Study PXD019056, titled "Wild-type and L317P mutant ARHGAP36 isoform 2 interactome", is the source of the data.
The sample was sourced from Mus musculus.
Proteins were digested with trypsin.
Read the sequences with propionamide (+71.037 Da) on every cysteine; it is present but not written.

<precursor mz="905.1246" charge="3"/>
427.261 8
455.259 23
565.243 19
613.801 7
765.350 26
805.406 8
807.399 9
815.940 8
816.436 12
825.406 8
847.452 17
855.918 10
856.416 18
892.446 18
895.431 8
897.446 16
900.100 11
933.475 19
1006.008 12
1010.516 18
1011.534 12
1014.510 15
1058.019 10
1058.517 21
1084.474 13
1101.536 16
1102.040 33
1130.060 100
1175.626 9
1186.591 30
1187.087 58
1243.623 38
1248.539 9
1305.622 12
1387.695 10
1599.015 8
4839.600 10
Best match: NLNIGSSYAYSRPDALVYSQPEIR
Match confidence: 90%
Modified residues: none
Calculated monoisotopic mass: 2712.3507 Da
Precursor mass error: +0.5 ppm
Matched intensity: 66%
Bond coverage: 11 of 23
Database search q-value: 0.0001
Protein match: Tyrosine-protein phosphatase non-receptor type 21 (Ptpn21, Q62136)
Location: 474-497
Organism: Mus musculus
Explained peaks:
1130.06 → y20 2+
1187.09 → y21 2+ M+1
1243.62 → y22 2+
1102.04 → y19 2+ M+1
1186.59 → y21 2+
455.26 → b4
1058.52 → y18 2+ M+1
892.45 → y7
897.45 → y15 2+
1101.54 → y19 2+
1014.51 → y17 2+
1006.01 → y17-NH3 2+
816.44 → y14 2+ M+1
1387.70 → y12
1058.02 → y18 2+
807.40 → y14-NH3 2+
1175.63 → y10
815.94 → y14 2+
427.26 → a4